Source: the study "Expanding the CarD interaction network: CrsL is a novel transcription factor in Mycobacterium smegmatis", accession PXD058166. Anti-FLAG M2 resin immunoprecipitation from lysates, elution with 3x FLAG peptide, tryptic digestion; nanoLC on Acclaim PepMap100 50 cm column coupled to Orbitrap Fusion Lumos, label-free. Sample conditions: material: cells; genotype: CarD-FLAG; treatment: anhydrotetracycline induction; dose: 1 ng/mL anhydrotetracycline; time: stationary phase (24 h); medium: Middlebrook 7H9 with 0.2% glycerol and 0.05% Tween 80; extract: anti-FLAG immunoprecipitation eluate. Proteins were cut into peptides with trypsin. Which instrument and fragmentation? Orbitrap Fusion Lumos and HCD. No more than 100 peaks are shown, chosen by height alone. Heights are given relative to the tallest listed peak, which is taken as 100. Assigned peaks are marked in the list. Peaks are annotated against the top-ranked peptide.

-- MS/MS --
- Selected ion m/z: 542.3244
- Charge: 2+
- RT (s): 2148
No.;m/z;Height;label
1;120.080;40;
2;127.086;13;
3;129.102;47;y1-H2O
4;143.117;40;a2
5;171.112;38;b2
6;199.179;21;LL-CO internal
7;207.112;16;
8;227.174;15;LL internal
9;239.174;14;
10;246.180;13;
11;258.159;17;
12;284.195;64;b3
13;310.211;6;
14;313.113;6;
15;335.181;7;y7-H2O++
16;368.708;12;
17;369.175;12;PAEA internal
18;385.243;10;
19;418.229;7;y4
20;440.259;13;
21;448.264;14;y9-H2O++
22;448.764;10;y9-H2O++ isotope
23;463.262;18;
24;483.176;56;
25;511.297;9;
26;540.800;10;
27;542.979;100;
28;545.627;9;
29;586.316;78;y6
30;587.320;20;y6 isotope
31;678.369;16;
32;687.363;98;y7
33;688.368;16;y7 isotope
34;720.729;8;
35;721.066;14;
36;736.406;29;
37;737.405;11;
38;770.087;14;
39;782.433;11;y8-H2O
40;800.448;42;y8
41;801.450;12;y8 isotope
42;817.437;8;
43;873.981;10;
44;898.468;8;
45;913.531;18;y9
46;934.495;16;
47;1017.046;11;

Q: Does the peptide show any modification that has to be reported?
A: No.

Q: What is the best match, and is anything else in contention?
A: GLLLTPAEAAK, 99%